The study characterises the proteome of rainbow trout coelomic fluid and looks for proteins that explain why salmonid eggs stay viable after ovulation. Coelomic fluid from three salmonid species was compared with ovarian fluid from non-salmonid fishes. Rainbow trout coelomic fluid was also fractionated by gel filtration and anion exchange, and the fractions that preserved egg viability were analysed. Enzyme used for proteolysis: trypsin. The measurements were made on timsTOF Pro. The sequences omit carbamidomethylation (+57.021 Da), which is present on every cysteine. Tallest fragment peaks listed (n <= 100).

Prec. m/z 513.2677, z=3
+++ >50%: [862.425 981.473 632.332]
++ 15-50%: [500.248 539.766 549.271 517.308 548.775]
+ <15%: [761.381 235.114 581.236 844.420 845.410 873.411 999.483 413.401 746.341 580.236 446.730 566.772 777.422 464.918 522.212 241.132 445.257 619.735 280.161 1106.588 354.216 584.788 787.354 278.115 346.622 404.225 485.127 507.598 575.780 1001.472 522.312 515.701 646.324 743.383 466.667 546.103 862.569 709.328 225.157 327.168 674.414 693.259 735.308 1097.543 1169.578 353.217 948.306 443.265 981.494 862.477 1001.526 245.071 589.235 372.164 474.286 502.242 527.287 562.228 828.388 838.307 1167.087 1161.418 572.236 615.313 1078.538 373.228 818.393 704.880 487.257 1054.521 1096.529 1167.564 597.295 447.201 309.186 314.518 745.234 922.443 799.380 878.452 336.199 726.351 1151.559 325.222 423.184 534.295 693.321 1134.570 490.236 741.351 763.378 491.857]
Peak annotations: 404.23 [y3+ +QTR], 517.31 [y4+ +L], 632.33 [y5+ +D], 761.38 [y6+ +E], 862.43 [y7+ +T], 999.48 [y8+ +H], 500.25 [y8++], 1096.53 [y9+ +P], 548.78 [y9++], 1167.56 [y10+ +A], 704.88 [y12++ +KL], 777.42 [b7+], 1134.57 [b10+ +EDL], 615.31 [y5-NH3+], 743.38 [y6-H2O+], 844.42 [y7-H2O+], 845.41 [y7-NH3+], 981.47 [y8-H2O+], 1078.54 [y9-H2O+], 539.77 [y9-H2O++], 575.78 [y10-NH3++], 353.22 [b3-H2O+], 502.24 [b9-H2O++], 1106.59 [a10+], 507.60 [precursor-NH3+++], 580.24 [internal PHTED], 693.32 [internal PHTEDL]
Candidates, best first:
- EKLAPHTEDLQTR (prob. 99%)
Mods: none
Theoretical neutral mass: 1536.7896 Da
Precursor mass error: -5.4 ppm
Explained intensity: 57%
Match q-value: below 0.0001
Protein: Apolipoprotein A-I (LOC113077258, A0A6P6N8U2)
Location: 225-237
Residues the ladder does not order: K2-L3, Q11-R13